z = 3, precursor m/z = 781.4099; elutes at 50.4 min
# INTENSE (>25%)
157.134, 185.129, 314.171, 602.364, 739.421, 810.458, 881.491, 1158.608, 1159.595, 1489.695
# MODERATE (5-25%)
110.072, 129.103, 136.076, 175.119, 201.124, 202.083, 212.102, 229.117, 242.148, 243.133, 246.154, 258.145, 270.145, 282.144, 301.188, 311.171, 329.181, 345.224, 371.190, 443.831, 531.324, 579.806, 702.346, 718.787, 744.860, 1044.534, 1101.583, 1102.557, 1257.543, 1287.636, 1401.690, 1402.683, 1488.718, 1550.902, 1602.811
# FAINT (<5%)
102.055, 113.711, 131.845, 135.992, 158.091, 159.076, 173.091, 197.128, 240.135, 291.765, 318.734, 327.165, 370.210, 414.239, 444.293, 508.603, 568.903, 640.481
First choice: AIEVATGVLSNEGGYAAHASVVAR
Certainty: 0.99
Chemical formula: C101H164N30O34
Precursor error: +2.2 ppm
Matched intensity: 76%
Neutral mass: 2341.208 Da
Order not fixed by the main ion series: A1-I2, V4-L9, G14-Y15
Peak annotations: 175.119 y1 +R, 246.154 y2 +A, 345.224 y3 +V, 444.293 y4 +V, 531.324 y5 +S, 602.364 y6 +A, 739.421 y7 +H, 370.210 y7^2, 810.458 y8 +A, 881.491 y9 +A, 1101.583 y11 +GY, 1158.608 y12 +G, 579.806 y12^2, 1287.636 y13 +E, 1401.690 y14 +N, 1488.718 y15 +S, 744.860 y15^2, 185.129 b2 +AI, 314.171 b3 +E, 158.091 y1-NH3, 157.134 a2, 159.076 int(TG), 173.091 int(AT), 201.124 int(LS), 202.083 int(SN), 229.117 int(EV), 240.135 int(TGV-H2O), 243.133 int(IE), 258.145 int(TGV), 329.181 int(VATG), 102.055 imm(E), 110.072 imm(H), 136.076 imm(Y), 1402.683 y14 13C

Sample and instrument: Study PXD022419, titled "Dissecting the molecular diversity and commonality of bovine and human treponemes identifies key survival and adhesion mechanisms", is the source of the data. The sample: material: cell pellet. The proteins were cleaved with trypsin. Recorded on Q Exactive.